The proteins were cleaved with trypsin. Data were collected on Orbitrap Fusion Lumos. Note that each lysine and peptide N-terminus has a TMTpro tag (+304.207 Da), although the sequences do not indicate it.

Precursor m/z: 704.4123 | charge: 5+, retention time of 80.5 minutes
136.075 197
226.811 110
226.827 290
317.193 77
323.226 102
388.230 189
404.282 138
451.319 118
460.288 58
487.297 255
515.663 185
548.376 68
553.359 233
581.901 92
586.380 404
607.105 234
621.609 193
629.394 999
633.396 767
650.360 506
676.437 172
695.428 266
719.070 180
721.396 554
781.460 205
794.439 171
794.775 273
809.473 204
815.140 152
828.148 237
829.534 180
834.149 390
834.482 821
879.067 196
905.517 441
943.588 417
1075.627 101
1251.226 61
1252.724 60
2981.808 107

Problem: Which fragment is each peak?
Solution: 317.19 y3; 388.23 y4; 487.30 y5; 650.36 y6; 721.40 y7; 834.48 y8; 905.52 y9; 1075.63 y11; 581.90 b5 2+; 515.66 b9 3+; 829.53 b10 2+; 553.36 b10 3+; 879.07 b11 2+; 586.38 b11 3+; 943.59 b12 2+; 629.39 b12 3+; 695.43 b14 3+; 781.46 b17 3+; 815.14 b18 3+; 834.15 b19 3+; 136.08 imm Y

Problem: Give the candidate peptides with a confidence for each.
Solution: RGVLKPGVELVEPTSGNTGIALAYVAAAR
Reliability: near certain

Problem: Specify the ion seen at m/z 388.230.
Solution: The peak at m/z 388.230 comes from y4, that is, the last 4 residues (AAAR), charge 1+.

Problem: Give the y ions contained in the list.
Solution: y3, y4, y5, y6, y7, y8, y9 and y11.